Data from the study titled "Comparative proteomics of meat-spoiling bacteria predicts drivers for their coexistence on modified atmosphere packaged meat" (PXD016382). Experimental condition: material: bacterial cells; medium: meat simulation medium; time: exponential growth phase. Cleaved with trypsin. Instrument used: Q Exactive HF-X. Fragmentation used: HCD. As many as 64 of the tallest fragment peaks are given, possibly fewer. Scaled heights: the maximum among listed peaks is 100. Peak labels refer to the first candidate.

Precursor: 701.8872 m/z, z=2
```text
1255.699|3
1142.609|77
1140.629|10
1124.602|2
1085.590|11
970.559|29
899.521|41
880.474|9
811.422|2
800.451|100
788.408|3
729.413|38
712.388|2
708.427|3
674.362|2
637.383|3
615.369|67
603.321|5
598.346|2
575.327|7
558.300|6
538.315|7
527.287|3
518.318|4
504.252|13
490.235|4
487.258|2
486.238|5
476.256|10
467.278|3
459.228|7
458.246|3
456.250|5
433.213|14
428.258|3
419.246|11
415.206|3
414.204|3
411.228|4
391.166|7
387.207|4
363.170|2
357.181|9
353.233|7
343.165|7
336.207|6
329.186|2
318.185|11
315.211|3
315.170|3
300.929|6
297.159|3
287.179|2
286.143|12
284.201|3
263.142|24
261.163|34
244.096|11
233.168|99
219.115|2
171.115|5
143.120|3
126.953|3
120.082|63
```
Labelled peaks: 263.14 (y2+ +PF), 419.25 (y3+ +R), 518.32 (y4+ +V), 615.37 (y5+ +P), 729.41 (y6+ +N), 800.45 (y7+ +A), 899.52 (y8+ +V), 970.56 (y9+ +A), 1085.59 (y10+ +D), 1142.61 (y11+ +G), 1255.70 (y12+ +L), 261.16 (b2+ +FL), 318.19 (b3+ +G), 433.21 (b4+ +D), 504.25 (b5+ +A), 603.32 (b6+ +V), 674.36 (b7+ +A), 788.41 (b8+ +N), 1140.63 (b11+ +PVR), 598.35 (y5-NH3+), 712.39 (y6-NH3+), 1124.60 (y11-H2O+), 415.21 (b4-H2O+), 486.24 (b5-H2O+), 233.17 (a2+), 476.26 (a5+), 575.33 (a6+), 143.12 (int LG-CO), 171.12 (int LG), 244.10 (int GDA), 286.14 (int LGD), 343.17 (int GDAV), 353.23 (int PVR), 357.18 (int LGDA), 467.28 (int NPVR), 120.08 (imm F)
Rank 1: FLGDAVANPVRPF [99%]
Mods: none
Molecular formula: C66H99N17O17
Calculated mass: 1401.7405 Da
Share of listed intensity explained: 87%
Backbone bonds with an ion: 11 of 12
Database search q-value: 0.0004